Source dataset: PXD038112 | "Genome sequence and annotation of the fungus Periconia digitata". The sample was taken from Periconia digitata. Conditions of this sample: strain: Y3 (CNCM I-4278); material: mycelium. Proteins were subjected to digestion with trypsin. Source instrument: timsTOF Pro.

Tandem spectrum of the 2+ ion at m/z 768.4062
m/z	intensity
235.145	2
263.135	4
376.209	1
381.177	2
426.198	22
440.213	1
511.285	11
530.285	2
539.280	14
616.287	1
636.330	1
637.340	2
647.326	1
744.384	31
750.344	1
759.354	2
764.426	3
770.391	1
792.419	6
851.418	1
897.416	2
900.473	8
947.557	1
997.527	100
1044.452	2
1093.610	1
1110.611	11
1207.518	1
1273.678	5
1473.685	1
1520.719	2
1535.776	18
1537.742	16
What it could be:
  YVYLPGVPGGDSIAK (prob. 90%)
PTMs: none; Calculated monoisotopic mass: 1534.8031 Da; Bond coverage: 6 of 14; Organism: Periconia digitata; Measured neutral mass: 1534.798 Da; Termini: one end was not made by the enzyme; Residues whose order the peaks leave open: Y1-V2, G6-V7, G9-K15
Interpreted peaks: y11 (997.527); y8 (744.384); b3 (426.198); b4 (539.280); a4 (511.285); y12 (1110.611); y10 (900.473); b7 (792.419); y13 (1273.678); b2 (263.135); a7 (764.426); y13++ (637.340); a2 (235.145); b5 (636.330); y7 (647.326)